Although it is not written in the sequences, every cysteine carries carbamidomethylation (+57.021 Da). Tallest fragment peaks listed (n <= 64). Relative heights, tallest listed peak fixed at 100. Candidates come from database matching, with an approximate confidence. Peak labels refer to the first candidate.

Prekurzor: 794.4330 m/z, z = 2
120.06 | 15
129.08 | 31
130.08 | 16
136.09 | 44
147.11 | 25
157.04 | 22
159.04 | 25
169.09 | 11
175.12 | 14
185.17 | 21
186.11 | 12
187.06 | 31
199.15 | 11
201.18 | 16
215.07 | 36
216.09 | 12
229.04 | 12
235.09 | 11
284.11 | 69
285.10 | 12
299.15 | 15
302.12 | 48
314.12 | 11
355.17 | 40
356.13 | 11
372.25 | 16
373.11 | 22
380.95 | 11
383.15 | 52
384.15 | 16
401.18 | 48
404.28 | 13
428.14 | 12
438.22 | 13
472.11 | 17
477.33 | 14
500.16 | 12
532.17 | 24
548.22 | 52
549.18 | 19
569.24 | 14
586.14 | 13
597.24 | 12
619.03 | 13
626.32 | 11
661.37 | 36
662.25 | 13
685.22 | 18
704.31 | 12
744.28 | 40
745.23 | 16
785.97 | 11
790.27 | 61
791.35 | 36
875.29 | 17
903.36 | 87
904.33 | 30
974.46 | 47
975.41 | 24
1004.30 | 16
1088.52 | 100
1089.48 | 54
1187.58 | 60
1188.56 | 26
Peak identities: {"1088.52": "y11", "903.36": "y9", "284.11": "b3-H2O", "790.27": "y8", "1187.58": "y12", "1089.48": "y11 13C", "383.15": "b4-H2O", "548.22": "y6", "401.18": "b4", "302.12": "b3", "974.46": "y10", "791.35": "y8 13C", "661.37": "y7", "215.07": "b2", "129.08": "y1-H2O", "187.06": "a2", "904.33": "y9 13C", "1188.56": "y12 13C", "147.11": "y1", "975.41": "y10 13C", "373.11": "a4", "549.18": "y6 13C", "685.22": "b7", "472.11": "a5", "384.15": "b4-H2O 13C", "299.15": "y3-H2O", "662.25": "y7 13C", "404.28": "y4", "597.24": "b6-NH3", "500.16": "b5"}
First choice: VDSVVNAIEIGSSGIK, firm
Modifications: none | Elemental formula: C68H118N18O25 | Theoretical neutral mass: 1586.8516 Da | Precursor mass error: -0.1 ppm | Bond coverage: 11 of 15 | From protein: DNA methyltransferase 1-associated protein 1 (DMAP1, Q7K3D8) | Protein positions: 306-321 | Order taken from the database: V1-D2, G11-S12, S13-I15

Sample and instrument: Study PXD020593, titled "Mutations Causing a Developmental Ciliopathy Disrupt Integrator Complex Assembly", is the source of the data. Species listed for the study: Drosophila melanogaster and Homo sapiens. The sample: strain: S2. Digestion protease: trypsin. Source instrument: Orbitrap Fusion. Fragments were measured at unit resolution, so match them within 0.5 m/z.